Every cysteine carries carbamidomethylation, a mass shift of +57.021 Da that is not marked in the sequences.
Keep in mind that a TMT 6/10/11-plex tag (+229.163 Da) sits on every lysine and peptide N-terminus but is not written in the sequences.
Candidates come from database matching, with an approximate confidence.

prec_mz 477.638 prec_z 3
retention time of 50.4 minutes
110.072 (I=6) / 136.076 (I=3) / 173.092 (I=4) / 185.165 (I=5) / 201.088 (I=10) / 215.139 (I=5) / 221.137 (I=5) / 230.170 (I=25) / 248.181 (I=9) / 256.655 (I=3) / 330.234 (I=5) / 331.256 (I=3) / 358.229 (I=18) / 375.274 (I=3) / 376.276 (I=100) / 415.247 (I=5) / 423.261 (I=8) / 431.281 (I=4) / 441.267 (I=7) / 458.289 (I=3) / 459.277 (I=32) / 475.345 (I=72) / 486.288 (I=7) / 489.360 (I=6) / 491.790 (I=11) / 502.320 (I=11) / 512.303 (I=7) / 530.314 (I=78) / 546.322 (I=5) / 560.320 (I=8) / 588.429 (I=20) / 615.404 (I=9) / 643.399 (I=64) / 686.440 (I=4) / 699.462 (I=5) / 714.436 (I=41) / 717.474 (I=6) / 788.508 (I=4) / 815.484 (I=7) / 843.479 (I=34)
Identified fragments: 376.28: y1 +K; 475.35: y2 +V; 588.43: y3 +L; 717.47: y4 +E; 788.51: y5 +A; 358.23: b1 +Q; 459.28: b2 +T; 530.31: b3 +A; 643.40: b4 +L; 714.44: b5 +A; 843.48: b6 +E; 699.46: y4-18; 441.27: b2-18; 512.30: b3-18; 330.23: a1; 431.28: a2; 502.32: a3; 615.40: a4; 686.44: a5; 815.48: a6; 173.09: int TA; 201.09: int AE; 230.17: tag ion
Proposed peptide: QTALAELVK
Probability correct: 99%
Bond coverage: 8 of 8
Protein's organism: Mus musculus

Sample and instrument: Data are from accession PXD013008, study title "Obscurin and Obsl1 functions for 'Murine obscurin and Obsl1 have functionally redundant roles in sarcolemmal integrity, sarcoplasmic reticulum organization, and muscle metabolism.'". The sample was taken from Mus musculus. The sample: run type: fraction series; material: soleus muscle. Digestion was done with trypsin. Spectra were recorded on LTQ Orbitrap Elite using HCD fragmentation.